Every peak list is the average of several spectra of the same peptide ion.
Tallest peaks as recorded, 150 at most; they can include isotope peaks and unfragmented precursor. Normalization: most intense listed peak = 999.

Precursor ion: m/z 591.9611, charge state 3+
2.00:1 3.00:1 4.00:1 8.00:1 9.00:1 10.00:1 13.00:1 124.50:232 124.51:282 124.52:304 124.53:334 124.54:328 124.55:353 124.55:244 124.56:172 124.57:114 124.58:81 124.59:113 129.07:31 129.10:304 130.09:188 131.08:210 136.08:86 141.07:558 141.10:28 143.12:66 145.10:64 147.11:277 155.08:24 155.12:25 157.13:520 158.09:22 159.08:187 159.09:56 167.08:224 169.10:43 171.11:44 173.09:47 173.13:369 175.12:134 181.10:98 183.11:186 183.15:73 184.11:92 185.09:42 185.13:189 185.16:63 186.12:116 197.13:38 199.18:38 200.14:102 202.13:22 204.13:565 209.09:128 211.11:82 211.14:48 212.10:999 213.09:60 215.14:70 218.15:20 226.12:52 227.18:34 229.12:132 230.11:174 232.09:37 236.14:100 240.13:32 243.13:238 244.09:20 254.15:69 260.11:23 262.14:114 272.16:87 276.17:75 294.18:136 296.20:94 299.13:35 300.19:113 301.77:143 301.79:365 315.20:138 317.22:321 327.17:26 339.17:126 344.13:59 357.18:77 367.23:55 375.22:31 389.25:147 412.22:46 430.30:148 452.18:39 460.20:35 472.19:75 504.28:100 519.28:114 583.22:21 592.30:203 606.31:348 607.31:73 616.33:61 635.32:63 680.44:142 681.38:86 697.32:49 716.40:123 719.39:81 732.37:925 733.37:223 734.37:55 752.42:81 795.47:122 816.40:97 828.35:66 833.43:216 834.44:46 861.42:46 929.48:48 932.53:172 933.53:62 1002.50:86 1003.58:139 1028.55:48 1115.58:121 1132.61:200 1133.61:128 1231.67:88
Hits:
1) EVQPDQMINISGSLDK, probability 0.90
Chemical formula: C74H124N20O28S
Calculated mass: 1772.8615 Da
Explained intensity: 14%
Fragment matches: y1-H2O 129.10; y1-NH3 130.09; y1 147.11; b2-H2O 211.11; b2 229.12; y2 262.14; b3-H2O 339.17; b3 357.18; y3 375.22; y5 519.28; y6 606.31; y6 13C 607.31; b6 697.32; y7 719.39; y8-NH3 816.40; b7 828.35; y8 833.43; y8 13C 834.44

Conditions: Sample organism: Escherichia coli. Fragmented using HCD.